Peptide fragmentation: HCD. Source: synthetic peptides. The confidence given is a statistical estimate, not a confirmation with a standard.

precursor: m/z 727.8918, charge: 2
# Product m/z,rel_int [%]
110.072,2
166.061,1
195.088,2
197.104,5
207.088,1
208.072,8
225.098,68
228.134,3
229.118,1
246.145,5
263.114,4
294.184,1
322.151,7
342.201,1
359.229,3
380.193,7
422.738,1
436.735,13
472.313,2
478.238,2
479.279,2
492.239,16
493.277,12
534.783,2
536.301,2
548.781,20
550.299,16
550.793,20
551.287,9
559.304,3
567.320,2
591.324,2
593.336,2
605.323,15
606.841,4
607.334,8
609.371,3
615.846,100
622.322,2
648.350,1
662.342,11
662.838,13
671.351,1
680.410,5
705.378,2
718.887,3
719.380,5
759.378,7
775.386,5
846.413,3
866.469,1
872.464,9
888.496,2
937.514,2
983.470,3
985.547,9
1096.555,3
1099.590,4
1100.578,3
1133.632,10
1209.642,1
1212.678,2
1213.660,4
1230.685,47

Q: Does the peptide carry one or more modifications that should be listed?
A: The answer is no.

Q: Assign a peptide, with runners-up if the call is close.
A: SHPPVAADAHLLNL
Assignment confidence: very high
Close rivals: none

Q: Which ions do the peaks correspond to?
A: 246.145 = y2, 359.229 = y3, 472.313 = y4, 609.371 = y5, 680.410 = y6, 866.469 = y8, 937.514 = y9, 1133.632 = y11, 567.320 = y11^2, 1230.685 = y12, 615.846 = y12^2, 225.098 = b2, 322.151 = b3, 846.413 = b9, 983.470 = b10, 492.239 = b10^2, 1096.555 = b11, 548.781 = b11^2, 1209.642 = b12, 605.323 = b12^2, 662.342 = b13^2, 228.134 = y2-18, 229.118 = y2-17, 342.201 = y3-17, 1212.678 = y12-18, 1213.660 = y12-17, 606.841 = y12-18^2, 607.334 = y12-17^2, 207.088 = b2-18, 197.104 = a2, 718.887 = precursor-18^2, 719.380 = precursor-17^2, 294.184 = internal PPV, 551.287 = internal PPVAAD, 110.072 = H immonium, 662.838 = b13^2 M+1

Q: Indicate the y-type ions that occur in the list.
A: y2, y3, y4, y5, y6, y8, y9, y11 and y12.

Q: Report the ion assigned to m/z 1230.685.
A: The ion y12 gives the peak at m/z 1230.685; it corresponds to the last 12 residues (PPVAADAHLLNL), charge 1+.